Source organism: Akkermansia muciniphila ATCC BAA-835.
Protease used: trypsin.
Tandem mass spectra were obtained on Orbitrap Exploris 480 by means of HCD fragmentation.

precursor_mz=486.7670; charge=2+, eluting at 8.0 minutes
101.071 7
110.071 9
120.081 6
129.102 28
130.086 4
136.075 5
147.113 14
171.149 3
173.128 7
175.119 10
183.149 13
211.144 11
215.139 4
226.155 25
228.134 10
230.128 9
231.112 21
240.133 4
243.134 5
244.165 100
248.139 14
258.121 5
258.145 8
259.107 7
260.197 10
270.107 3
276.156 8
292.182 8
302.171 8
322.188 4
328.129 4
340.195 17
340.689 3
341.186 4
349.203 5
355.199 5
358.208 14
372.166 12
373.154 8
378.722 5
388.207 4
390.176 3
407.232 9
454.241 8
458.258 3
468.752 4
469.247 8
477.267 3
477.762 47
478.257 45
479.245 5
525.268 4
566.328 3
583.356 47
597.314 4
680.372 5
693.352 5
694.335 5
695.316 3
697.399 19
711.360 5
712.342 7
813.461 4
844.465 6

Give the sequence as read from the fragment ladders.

Given a precursor m/z of 486.7670 and a charge of 2+, the neutral mass equals 971.519 Da.

The y-ion series, read from the C-terminus, with a start of 19.018 (water plus a proton):
y1 147.113: +128.095 = K
y2 244.165: +97.052 = P
y3 358.208: +114.043 = N
y5 583.356: +225.148 = a gap that could be K + P
y6 697.399: +114.043 = N
y7 844.465: +147.066 = F
The whole peptide (MH+) lies 128.06 above the last y ion, matching Q

Result: QFN{225.148}NPK, incomplete where a mass is shown.

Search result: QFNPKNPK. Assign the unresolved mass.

- PK: calculated 225.148, observed 225.148
Whole peptide: calculated 971.519 Da, measured 971.519.

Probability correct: 99%
Interpreted peaks: 244.17 y2; 583.36 y5; 477.76 p-H2O(2+); 478.26 p-NH3(2+); 129.10 y1-H2O; 226.16 y2-H2O; 697.40 y6; 340.20 y3-H2O; 358.21 y3; 147.11 y1; 248.14 a2; 372.17 b3-H2O; 373.15 b3-NH3; 454.24 int. NPKN; 292.18 y5(2+); 259.11 b2-NH3; 712.34 b6-NH3; 101.07 a1; 844.47 y7; 120.08 Imm-F; 711.36 b6-H2O; 680.37 y6-NH3; 349.20 y6(2+); 258.12 b2-H2O; 130.09 y1-NH3; 597.31 b5-H2O; 390.18 b3; 340.69 y6-NH3(2+); 566.33 y5-NH3